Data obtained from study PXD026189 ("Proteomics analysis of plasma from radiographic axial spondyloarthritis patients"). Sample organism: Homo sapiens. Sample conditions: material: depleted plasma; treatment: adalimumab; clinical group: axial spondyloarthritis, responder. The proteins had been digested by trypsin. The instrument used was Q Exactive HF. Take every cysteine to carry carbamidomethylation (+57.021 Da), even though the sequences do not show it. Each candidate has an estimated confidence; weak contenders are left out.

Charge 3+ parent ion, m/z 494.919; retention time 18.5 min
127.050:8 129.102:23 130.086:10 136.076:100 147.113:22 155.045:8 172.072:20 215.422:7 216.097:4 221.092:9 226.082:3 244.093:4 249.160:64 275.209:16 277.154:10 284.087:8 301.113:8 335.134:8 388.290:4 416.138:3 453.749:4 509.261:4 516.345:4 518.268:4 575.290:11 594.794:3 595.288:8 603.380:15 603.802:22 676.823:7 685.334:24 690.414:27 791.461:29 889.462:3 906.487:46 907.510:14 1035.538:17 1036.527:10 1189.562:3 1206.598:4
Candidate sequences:
  IYGNQ(deam)DTSSQLKK (98%)
PTMs: deamidation on Q5
Chemical formula: C63H103N17O24
Calculated mass: 1481.7362 Da
Cleavages seen: 12 of 12
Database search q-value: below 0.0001
From protein: Inter-alpha-trypsin inhibitor heavy chain H2 (ITIH2, P19823)
Position in protein: 476-488
Observed mass: 1481.735 Da
Matched peaks: 129.10: y1-H2O | 130.09: y1-NH3 | 136.08: imm Y | 147.11: y1 | 172.07: int GN | 216.10: int SQ | 221.09: int YG | 244.09: int NQ(deam) | 249.16: a2 | 275.21: y2 | 277.15: b2 | 301.11: int GNQ(deam) | 335.13: int YGN | 388.29: y3 | 416.14: int GNQ(deam)D | 453.75: y8 2+ | 509.26: y9-H2O 2+ | 516.35: y4 | 518.27: y9 2+ | 575.29: y10 2+ | 594.79: y11-H2O 2+ | 595.29: y11-NH3 2+ | 603.38: y5 | 603.80: y11 2+ | 676.82: y12-NH3 2+ | 685.33: y12 2+ | 690.41: y6 | 791.46: y7 | 889.46: y8-NH3 | 906.49: y8 | 1035.54: y9 | 1189.56: y11-NH3 | 1206.60: y11